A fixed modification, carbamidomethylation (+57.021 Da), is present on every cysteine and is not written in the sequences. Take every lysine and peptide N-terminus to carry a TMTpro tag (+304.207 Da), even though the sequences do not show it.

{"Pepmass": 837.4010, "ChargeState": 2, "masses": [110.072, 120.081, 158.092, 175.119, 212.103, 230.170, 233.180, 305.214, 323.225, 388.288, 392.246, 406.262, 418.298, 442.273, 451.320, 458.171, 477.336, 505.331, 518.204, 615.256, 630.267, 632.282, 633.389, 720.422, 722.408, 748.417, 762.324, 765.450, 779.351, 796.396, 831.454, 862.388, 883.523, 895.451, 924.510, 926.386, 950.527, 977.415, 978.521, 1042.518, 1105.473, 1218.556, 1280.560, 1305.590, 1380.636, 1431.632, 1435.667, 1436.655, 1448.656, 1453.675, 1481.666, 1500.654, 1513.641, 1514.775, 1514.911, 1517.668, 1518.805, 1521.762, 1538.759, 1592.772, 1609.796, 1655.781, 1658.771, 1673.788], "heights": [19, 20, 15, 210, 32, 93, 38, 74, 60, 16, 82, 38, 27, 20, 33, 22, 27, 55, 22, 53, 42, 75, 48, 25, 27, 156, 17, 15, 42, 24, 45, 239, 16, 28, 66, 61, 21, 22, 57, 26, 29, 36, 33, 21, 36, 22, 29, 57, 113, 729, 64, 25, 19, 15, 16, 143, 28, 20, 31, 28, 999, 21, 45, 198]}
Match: SIQDM[Oxidation]FPNMDR [99%]
Intensity explained: 37%
Bonds covered: 7 of 10
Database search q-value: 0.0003
From protein: Toll-interacting protein (TOLLIP, A0A9F2WKG6)
Residues: 236-246
Species: Python bivittatus
Residues whose order the peaks leave open: P7-D10
Peak annotations: 120.081 -> F immonium, 158.092 -> y1-17, 175.119 -> y1, 305.214 -> tag ion, 392.246 -> b1, 458.171 -> internal PNMD, 477.336 -> a2, 505.331 -> b2, 518.204 -> y4-17, 615.256 -> y5-17, 632.282 -> y5, 633.389 -> b3, 720.422 -> a4, 748.417 -> b4, 762.324 -> y6-17, 779.351 -> y6, 831.454 -> b5-64, 862.388 -> y7-64, 895.451 -> b5, 926.386 -> y7, 977.415 -> y8-64, 978.521 -> b6-64, 1042.518 -> b6, 1105.473 -> y9-64, 1218.556 -> y10-64, 1481.666 -> b10-18, 1673.788 -> prec

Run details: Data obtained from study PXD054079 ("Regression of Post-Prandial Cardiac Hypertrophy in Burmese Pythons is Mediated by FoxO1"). Species of origin: Python bivittatus. Sample details: material: heart ventricle tissue; mixed: pooled feeding timepoints (TMT multiplex). For digestion, trypsin was used. The peptides were measured on Q Exactive HF-X. Charge deconvolution was applied to those fragments whose charge was readable.